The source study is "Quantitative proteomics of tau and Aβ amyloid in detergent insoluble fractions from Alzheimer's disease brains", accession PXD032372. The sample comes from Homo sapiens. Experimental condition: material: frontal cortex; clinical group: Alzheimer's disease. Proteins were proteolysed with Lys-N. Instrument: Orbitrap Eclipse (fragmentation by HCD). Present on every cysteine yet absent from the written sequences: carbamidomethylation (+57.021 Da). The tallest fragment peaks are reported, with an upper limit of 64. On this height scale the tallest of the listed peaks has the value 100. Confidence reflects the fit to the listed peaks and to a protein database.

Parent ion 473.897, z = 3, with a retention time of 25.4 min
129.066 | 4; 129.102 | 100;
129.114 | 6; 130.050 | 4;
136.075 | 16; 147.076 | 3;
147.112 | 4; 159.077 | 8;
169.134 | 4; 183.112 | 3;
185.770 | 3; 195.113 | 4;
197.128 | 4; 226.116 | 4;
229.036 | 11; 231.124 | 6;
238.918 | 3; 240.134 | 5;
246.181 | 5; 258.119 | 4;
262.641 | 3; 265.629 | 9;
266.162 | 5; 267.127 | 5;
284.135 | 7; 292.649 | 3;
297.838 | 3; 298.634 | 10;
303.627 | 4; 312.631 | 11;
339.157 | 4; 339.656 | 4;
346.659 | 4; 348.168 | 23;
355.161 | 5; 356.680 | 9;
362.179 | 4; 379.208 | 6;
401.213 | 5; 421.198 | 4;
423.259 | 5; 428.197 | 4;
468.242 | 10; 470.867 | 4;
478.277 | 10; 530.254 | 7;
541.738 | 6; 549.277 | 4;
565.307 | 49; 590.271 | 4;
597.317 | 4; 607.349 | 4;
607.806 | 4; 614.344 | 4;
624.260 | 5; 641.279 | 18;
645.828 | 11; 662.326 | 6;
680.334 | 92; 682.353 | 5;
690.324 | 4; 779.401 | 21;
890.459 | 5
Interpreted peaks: y3 = 379.21 | y4 = 478.28 | y5 = 565.31 | y6 = 680.33 | y7 = 779.40 | b2 = 266.16 | b5 = 641.28 | y3-NH3 = 362.18 | y6-H2O = 662.33 | b5-NH3 = 624.26 | b5-NH3 2+ = 312.63 | R immonium = 129.11
Putative IDs:
#1 KHCSQVDSVRGF, probability 99%
Elemental formula: C59H94N20O19S
Matched intensity: 38%
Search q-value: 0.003
Organism: Homo sapiens
Neutral mass: 1418.669 Da